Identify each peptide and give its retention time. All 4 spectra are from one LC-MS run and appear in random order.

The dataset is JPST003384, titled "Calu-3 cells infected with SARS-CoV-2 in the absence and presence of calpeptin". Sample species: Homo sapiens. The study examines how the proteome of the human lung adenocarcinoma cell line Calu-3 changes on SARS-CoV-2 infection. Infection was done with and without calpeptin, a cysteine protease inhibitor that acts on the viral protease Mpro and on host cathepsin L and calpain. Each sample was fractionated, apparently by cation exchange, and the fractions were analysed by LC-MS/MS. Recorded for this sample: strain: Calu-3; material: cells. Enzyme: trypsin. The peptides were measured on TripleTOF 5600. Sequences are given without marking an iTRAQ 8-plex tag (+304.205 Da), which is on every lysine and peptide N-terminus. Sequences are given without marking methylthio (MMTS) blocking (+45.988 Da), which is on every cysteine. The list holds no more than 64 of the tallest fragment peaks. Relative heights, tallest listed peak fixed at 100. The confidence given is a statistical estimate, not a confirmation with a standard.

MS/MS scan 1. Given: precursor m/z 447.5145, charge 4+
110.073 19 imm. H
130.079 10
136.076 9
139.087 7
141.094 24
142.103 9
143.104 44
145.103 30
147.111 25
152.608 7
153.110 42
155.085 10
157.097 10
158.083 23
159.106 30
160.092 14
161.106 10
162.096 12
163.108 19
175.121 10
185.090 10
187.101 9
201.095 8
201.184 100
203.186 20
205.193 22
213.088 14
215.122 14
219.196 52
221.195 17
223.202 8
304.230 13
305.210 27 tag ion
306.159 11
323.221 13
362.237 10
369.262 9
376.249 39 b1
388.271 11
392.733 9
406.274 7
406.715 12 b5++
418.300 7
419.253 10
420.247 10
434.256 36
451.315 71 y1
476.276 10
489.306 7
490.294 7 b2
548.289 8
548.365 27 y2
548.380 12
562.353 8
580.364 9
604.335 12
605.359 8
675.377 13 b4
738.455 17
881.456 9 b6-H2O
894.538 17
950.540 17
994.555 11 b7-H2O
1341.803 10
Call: ANQGHSLQVPK, probability 99%
RT (min): 28.1

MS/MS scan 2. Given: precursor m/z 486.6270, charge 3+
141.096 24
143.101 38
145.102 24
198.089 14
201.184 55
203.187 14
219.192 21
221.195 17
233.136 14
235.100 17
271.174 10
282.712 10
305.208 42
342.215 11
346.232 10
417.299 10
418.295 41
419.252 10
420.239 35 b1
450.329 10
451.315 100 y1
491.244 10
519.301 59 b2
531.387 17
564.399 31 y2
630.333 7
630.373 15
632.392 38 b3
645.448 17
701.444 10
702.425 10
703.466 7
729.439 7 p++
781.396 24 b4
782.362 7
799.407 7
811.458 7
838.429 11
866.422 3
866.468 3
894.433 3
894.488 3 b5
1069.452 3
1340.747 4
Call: DVICLIK, probability 98%
RT (min): 49.7

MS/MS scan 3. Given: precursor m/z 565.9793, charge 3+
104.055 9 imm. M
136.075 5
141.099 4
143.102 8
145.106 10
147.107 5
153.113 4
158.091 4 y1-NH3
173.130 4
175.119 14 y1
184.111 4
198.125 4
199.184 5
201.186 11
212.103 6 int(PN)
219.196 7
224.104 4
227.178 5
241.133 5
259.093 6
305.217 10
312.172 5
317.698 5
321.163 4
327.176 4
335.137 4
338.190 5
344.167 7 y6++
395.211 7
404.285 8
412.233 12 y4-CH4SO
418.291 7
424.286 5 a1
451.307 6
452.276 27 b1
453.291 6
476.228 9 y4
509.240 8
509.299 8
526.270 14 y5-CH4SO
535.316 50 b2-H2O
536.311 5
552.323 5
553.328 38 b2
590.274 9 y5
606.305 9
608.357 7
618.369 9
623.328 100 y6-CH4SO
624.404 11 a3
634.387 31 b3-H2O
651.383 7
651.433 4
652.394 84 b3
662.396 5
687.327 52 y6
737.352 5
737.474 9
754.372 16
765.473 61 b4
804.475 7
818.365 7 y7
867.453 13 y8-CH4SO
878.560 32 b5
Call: FTVLLMPNGPM(ox)R, probability 99%
RT (min): 52.2

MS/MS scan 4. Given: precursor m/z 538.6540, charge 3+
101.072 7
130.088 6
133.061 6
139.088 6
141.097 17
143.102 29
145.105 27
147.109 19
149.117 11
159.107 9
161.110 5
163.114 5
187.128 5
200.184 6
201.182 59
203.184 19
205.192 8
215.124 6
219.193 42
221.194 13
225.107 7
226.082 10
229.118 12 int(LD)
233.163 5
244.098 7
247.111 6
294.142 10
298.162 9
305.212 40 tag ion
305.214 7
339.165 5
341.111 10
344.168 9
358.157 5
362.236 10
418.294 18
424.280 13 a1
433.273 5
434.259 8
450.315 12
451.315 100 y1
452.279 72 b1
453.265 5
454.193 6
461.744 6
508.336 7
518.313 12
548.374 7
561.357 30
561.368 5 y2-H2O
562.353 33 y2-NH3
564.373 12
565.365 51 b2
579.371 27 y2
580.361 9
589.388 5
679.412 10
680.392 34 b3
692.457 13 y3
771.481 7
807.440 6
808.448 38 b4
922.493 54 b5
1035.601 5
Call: FLDQNLQK, probability 99%
RT (min): 40.5